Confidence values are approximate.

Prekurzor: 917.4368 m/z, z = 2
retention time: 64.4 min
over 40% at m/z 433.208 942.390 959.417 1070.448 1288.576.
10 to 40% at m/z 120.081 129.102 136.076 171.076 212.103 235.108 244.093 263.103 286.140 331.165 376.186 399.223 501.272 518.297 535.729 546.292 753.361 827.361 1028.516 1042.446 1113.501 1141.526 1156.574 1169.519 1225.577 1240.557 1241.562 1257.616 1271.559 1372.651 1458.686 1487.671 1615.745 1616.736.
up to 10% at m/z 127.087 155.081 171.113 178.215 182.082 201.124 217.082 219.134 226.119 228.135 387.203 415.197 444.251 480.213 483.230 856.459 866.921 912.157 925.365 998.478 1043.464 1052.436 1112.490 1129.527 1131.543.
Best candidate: FDLGLPNRDQTDDQVT
Est. probability: 0.99
Modified residues: none; Molecular formula: C77H120N22O30; Monoisotopic mass: 1832.8541 Da; Precursor mass error: +2.7 ppm; Bonds covered: 10 of 15; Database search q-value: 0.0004; Protein match: Isocitrate dehydrogenase [NADP], mitochondrial (IDH2, P48735); Neutral mass: 1832.859 Da; Residues whose order the peaks leave open: F1-D2, P6-D9, V15-T16
Fragment matches: immonium F = 120.081; y2-H2O = 201.124; y2 = 219.134; a2 = 235.108; b2 = 263.103; int. DLG = 286.140; b3 = 376.186; int. DLGL = 399.223; b4-H2O = 415.197; b4 = 433.208; int. PNRD = 483.230; a5 = 518.297; b5 = 546.292; b9 = 1028.516; b10 = 1156.574; b11 = 1257.616; y11-NH3 = 1271.559; y11 = 1288.576; b12 = 1372.651; y13 = 1458.686; b13 = 1487.671; b14 = 1615.745; b14 isotope = 1616.736

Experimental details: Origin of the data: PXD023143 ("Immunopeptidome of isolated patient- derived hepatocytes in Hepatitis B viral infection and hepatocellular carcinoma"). The material is from Homo sapiens. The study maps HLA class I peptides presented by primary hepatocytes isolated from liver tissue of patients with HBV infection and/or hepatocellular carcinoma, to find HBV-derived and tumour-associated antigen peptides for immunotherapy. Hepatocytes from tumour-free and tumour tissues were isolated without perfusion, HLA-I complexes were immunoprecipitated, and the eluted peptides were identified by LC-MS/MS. Experimental condition: extract: HLA-I bound peptides (immunoprecipitation). Prep note: protease digestion skipped. Run on Orbitrap Fusion Lumos, fragmented with HCD.